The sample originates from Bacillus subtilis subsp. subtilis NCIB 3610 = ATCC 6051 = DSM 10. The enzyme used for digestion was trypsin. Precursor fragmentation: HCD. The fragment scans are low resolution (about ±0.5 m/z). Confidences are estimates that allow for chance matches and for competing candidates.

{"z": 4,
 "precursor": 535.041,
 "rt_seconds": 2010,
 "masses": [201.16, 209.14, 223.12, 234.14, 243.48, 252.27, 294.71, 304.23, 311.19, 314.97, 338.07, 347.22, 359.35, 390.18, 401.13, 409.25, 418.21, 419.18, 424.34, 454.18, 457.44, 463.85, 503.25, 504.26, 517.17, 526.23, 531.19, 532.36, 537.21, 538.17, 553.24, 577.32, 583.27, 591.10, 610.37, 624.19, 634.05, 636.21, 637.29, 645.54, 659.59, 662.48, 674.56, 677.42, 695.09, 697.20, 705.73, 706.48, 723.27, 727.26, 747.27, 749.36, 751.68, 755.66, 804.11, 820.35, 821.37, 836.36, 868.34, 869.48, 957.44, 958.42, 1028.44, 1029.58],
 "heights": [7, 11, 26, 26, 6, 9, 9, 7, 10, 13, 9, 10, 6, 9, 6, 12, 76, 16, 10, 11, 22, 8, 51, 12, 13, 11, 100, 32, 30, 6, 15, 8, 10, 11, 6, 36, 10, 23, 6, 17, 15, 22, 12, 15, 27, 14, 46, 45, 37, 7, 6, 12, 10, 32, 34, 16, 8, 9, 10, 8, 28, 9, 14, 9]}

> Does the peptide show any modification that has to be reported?
No, there is none to report.

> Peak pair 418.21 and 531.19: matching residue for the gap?
The match is leucine or isoleucine (L/I): gap 112.98, residue mass 113.08.

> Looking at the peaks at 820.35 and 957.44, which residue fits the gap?
With a residue mass of 137.06, histidine (H) matches the gap of 137.09.

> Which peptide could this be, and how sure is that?
* RFNIPVSGTHAHALVQAYR: 0.99

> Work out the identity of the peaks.
531.19 (b4) | 418.21 (b3) | 503.25 (a4) | 705.73 (y13 2+) | 804.11 (y15 2+) | 755.66 (y14 2+) | 532.36 (b4 M+1) | 537.21 (y4) | 957.44 (y8) | 695.09 (b13 2+) | 636.21 (y5) | 662.48 (y12 2+) | 419.18 (b3 M+1) | 820.35 (y7) | 659.59 (b12 2+) | 1028.44 (y9) | 749.36 (y6) | 409.25 (y3) | 583.27 (y10 2+) | 634.05 (y11 2+) | 958.42 (y8 M+1) | 390.18 (a3) | 338.07 (y2) | 1029.58 (y9 M+1) | 821.37 (y7 M+1) | 727.26 (b6) | 304.23 (b2) | 538.17 (y4 M+1) | 637.29 (y5 M+1) | 610.37 (b5-H2O) | 401.13 (b3-NH3)

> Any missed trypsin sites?
Yes: after R1 (1 in all).

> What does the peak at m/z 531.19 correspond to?
The ion observed at m/z 531.19 is b4. It represents the first 4 residues (RFNI), charge 1+.